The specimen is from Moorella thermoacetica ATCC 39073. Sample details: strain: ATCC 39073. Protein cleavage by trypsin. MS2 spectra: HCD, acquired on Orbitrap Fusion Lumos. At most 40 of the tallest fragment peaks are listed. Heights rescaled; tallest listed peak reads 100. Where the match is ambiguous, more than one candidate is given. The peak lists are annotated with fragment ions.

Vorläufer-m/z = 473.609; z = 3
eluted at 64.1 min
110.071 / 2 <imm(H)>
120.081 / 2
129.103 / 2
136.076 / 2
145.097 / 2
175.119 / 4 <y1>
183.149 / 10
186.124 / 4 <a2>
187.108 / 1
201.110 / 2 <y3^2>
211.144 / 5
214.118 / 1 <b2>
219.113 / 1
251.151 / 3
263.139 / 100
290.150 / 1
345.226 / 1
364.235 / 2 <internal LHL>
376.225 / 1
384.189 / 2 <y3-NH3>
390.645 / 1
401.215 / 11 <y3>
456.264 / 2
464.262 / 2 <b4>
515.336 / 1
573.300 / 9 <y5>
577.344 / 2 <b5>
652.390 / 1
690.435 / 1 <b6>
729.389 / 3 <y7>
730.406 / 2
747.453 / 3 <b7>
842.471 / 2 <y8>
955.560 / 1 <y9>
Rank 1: NVLHLLGVTAPER 99%
Elemental formula: C63H107N19O18
Calculated monoisotopic mass: 1417.8041 Da
Intensity explained: 27%
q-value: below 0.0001
Residues the ladder does not order: N1-V2, L3-H4, T9-A10, P11-E12